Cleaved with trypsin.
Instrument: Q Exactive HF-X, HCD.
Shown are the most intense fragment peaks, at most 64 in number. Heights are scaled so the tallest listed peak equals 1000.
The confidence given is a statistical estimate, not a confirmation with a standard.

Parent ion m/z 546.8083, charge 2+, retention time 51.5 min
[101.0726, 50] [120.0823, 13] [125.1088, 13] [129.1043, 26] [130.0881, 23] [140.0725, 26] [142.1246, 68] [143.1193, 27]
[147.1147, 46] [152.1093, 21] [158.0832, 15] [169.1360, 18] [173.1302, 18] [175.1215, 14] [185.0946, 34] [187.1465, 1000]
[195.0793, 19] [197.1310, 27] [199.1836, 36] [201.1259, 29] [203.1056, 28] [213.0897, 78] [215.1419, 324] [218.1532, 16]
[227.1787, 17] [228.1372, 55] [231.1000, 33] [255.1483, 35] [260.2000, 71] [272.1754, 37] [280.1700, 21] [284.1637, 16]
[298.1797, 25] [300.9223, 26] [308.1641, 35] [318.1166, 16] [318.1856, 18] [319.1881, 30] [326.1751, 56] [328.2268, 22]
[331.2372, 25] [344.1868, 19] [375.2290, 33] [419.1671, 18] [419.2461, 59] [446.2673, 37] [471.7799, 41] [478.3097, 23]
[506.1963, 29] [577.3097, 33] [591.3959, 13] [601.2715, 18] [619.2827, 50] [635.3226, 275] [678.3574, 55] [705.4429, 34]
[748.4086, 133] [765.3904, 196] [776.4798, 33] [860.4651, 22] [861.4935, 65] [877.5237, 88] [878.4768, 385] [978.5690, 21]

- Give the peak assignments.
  {"147.1147": "y1", "260.2000": "y2", "375.2290": "y3", "446.2673": "y4", "577.3097": "y5", "678.3574": "y6", "765.3904": "y7", "878.4768": "y8", "215.1419": "b2", "328.2268": "b3", "129.1043": "y1-H2O", "130.0881": "y1-NH3", "860.4651": "y8-H2O", "197.1310": "b2-H2O", "187.1465": "a2", "173.1302": "LS-CO internal", "199.1836": "IL-CO internal", "201.1259": "LS internal", "227.1787": "IL internal", "318.1166": "MAD internal", "419.1671": "TMAD internal"}

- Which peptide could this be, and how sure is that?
  TILSTMADIK
Probability: 0.99
Probable second peptide in the scan: LTTANLFLAK, 2+, precursor 546.34. Ions: y2 218.1532, y3 331.2372, y4 478.3097, y5 591.3959, y6 705.4429, y7 776.4798, y8 877.5237, y9 978.5690